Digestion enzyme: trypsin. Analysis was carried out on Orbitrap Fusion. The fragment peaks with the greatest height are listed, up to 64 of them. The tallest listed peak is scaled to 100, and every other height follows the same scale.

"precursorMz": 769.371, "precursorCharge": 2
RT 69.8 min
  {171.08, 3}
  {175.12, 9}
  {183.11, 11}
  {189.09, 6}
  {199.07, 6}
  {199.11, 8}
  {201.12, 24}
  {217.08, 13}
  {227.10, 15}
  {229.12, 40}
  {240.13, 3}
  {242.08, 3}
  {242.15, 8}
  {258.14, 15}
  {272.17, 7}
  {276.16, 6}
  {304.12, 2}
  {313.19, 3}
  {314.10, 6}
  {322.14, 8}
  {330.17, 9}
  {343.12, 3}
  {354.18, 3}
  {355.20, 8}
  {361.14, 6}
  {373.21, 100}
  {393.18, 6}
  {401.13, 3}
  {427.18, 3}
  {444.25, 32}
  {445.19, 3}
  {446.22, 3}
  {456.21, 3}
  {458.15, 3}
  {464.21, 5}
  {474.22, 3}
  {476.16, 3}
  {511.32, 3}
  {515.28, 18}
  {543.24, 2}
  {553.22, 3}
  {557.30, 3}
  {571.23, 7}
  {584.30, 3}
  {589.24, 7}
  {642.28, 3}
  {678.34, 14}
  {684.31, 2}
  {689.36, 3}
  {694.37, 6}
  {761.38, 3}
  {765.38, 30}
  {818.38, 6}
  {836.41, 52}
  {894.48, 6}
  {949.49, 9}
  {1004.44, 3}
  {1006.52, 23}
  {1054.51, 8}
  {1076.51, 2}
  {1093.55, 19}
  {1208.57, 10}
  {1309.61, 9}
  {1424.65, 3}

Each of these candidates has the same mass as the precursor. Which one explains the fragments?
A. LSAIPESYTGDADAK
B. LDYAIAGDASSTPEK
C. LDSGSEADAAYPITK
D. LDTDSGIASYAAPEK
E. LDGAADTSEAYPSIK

Chosen: D (LDTDSGIASYAAPEK).

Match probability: 99%
Explained peaks: 276.16 [y2+], 373.21 [y3+], 444.25 [y4+], 515.28 [y5+], 678.34 [y6+], 765.38 [y7+], 836.41 [y8+], 949.49 [y9+], 1006.52 [y10+], 1093.55 [y11+], 1208.57 [y12+], 1309.61 [y13+], 1424.65 [y14+], 229.12 [b2+], 330.17 [b3+], 445.19 [b4+], 589.24 [b6+], 258.14 [y2-H2O+], 355.20 [y3-H2O+], 1076.51 [y11-NH3+], 427.18 [b4-H2O+], 571.23 [b6-H2O+], 684.31 [b7-H2O+], 201.12 [a2+], 189.09 [int. DT-CO], 199.07 [int. DT-H2O], 199.11 [int. PE-CO], 217.08 [int. DT], 227.10 [int. PE], 240.13 [int. AAP], 242.15 [int. GIA], 322.14 [int. ASY], 361.14 [int. TDSG], 393.18 [int. ASYA]